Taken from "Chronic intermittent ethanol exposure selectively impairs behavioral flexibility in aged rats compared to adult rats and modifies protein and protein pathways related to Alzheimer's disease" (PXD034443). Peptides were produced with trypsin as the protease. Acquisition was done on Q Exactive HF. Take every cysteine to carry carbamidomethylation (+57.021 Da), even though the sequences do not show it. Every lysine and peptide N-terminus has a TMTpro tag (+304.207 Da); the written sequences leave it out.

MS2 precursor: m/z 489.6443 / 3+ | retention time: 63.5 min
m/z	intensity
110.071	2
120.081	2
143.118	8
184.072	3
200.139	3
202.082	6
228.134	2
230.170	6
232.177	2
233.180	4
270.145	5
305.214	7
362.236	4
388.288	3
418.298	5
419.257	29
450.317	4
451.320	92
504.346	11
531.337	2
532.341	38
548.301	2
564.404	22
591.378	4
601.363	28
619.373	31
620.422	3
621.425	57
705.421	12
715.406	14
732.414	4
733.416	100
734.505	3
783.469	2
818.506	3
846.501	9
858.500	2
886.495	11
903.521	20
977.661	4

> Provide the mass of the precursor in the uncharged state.
1465.911 Da, found by subtracting 1.00728 from the m/z and multiplying the difference by 3.

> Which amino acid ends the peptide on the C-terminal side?
Lysine, i.e. K.

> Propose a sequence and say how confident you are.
{"GGLSNLGIK": "almost certain, 99%"}

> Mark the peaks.
* 184.072 = int SN-H2O
* 200.139 = int NL-CO
* 202.082 = int SN
* 228.134 = int NL
* 305.214 = whole tag
* 362.236 = b1
* 419.257 = b2
* 451.320 = y1
* 504.346 = a3
* 532.341 = b3
* 564.404 = y2
* 591.378 = a4
* 601.363 = b4-H2O
* 619.373 = b4
* 621.425 = y3
* 705.421 = a5
* 715.406 = b5-H2O
* 733.416 = b5
* 734.505 = y4
* 818.506 = a6
* 846.501 = b6
* 886.495 = b7-NH3
* 903.521 = b7